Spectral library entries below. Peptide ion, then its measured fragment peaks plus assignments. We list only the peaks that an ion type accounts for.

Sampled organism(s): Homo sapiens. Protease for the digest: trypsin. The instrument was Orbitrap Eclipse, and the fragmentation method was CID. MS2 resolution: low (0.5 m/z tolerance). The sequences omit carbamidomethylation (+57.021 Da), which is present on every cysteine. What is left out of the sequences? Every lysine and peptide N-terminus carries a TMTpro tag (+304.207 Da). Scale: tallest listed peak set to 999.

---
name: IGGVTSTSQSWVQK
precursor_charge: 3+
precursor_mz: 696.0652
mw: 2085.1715
masses: [432.9,451.3,452.3,495.4,568.7,579.4,580.4,603.0,612.0,631.4,661.5,662.5,678.5,679.5,732.5,745.6,754.6,818.6,864.6,1135.7]
heights: [56,514,130,100,96,657,164,279,193,88,104,52,341,92,80,165,999,90,76,52]
ann: ["y4++","y1","y1 M+1","b8-H2O++","b9++","y2","y2 M+1","b10-H2O++","b10++","b4","y3-NH3","y3-NH3 M+1","y3","y3 M+1","b5","b12-H2O++","b12++","b13++","y4","b9"]
Reliability: 0.99